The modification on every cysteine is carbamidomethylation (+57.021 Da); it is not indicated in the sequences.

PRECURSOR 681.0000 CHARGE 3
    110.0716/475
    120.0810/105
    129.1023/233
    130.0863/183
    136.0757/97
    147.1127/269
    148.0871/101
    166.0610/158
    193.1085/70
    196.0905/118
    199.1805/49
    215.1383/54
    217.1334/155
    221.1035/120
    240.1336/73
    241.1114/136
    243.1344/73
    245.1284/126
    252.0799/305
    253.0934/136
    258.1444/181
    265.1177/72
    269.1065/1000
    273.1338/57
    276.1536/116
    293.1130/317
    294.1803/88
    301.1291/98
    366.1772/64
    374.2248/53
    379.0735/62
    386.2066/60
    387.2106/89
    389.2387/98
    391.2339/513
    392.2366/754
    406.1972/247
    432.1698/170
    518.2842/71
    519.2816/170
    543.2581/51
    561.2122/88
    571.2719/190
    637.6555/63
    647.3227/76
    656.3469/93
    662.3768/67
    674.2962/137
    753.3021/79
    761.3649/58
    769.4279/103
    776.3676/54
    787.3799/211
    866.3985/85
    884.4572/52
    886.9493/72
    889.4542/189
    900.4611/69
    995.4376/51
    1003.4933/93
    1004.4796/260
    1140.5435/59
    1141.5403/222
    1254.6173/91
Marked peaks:
* 147.11 = y(1)
* 276.15 = y(2)
* 389.24 = y(3)
* 518.28 = y(4)
* 647.32 = y(5)
* 776.37 = y(6)
* 889.45 = y(7)
* 1004.48 = y(8)
* 1141.54 = y(9)
* 571.27 = y(9)++
* 1254.62 = y(10)
* 886.95 = y(14)++
* 269.11 = b(2)
* 432.17 = b(3)
* 561.21 = b(4)
* 674.30 = b(5)
* 787.38 = b(6)
* 900.46 = b(7)
* 129.10 = y(1)-H2O
* 130.09 = y(1)-NH3
* 258.14 = y(2)-H2O
* 241.11 = a(2)
* 215.14 = EI-CO internal
* 243.13 = EI internal
* 253.09 = HD internal
* 265.12 = YE-CO internal
* 273.13 = HY-CO internal
* 293.11 = YE internal
* 301.13 = HY internal
* 366.18 = IHD internal
* 406.20 = YEI internal
* 519.28 = YEIL internal
* 543.26 = HYEI internal
* 110.07 = immonium H
* 136.08 = immonium Y
Peptide matches: {"MHYEILIHDLQ[Deamidated]EEIEK": "99%"}
Modified residues: deamidation on Q11
Chemical formula: C91H141N21O30S
Precursor error: -4.5 ppm
Backbone bonds with an ion: 14 of 15
Protein match: Mast cell carboxypeptidase A (CPA3, P15088)
Location: 87-102
Species: Homo sapiens
Stretches of unproven order: M1-H2

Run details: The sample comes from Homo sapiens. Proteolysis: trypsin. Fragmentation = HCD.